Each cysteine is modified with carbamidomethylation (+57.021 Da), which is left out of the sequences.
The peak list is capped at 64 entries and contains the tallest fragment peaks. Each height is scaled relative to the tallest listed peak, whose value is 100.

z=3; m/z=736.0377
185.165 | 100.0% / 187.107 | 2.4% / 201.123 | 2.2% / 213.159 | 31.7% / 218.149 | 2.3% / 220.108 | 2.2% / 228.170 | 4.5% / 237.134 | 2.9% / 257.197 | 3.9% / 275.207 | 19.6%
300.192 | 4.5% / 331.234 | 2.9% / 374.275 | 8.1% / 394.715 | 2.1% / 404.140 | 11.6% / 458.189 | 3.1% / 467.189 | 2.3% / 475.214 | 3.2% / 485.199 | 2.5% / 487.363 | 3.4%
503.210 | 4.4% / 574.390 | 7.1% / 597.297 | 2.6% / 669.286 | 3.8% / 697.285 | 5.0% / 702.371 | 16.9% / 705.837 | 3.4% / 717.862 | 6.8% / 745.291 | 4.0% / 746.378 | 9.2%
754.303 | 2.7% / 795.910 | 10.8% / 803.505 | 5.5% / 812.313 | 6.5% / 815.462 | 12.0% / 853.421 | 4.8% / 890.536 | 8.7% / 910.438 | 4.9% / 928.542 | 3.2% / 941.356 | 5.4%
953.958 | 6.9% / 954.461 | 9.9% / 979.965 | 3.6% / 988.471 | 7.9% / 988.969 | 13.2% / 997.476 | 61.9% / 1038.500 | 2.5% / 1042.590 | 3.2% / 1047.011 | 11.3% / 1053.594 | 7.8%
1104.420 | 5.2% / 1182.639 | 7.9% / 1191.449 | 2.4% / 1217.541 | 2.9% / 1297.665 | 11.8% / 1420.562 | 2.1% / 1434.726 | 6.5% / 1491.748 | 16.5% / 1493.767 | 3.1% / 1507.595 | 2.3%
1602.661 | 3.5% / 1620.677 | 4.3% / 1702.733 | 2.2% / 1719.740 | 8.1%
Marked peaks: 275.21 (y2 +KK) | 374.28 (y3 +V) | 487.36 (y4 +L) | 574.39 (y5 +S) | 803.51 (y7 +TQ) | 890.54 (y8 +S) | 1053.59 (y9 +Y) | 1182.64 (y10 +E) | 1297.67 (y11 +D) | 1434.73 (y12 +H) | 717.86 (y12++) | 1491.75 (y13 +G) | 746.38 (y13++) | 795.91 (y14++ +V) | 853.42 (y15++ +D) | 910.44 (y16++ +N) | 953.96 (y17++ +S) | 997.48 (y18++ +S) | 1047.01 (y19++ +V) | 213.16 (b2 +IV) | 300.19 (b3 +S) | 1719.74 (b16) | 257.20 (y2-H2O) | 988.47 (y18-H2O++) | 988.97 (y18-NH3++) | 1038.50 (y19-NH3++) | 1702.73 (b16-NH3) | 185.17 (a2) | 187.11 (internal VS) | 201.12 (internal SL) | 228.17 (internal VK) | 404.14 (internal SSND) | 954.46 (y17++ isotope)
Hits:
1) IVSSNDVGHDEYSTQSLVKK - almost certain
Mods: none; Cleavages seen: 17 of 19; Species: Mus musculus

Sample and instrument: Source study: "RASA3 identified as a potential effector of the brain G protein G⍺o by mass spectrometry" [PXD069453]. The sample analysed here came from Mus musculus. The sample: material: whole brain lysate immunoprecipitate; treatment: anti-Gαo IP, GDP; dose: 100 µM nucleotide; extract: gel plug in-gel tryptic digest. The proteins were cleaved with trypsin. Recorded with HCD fragmentation (instrument: Q Exactive Plus).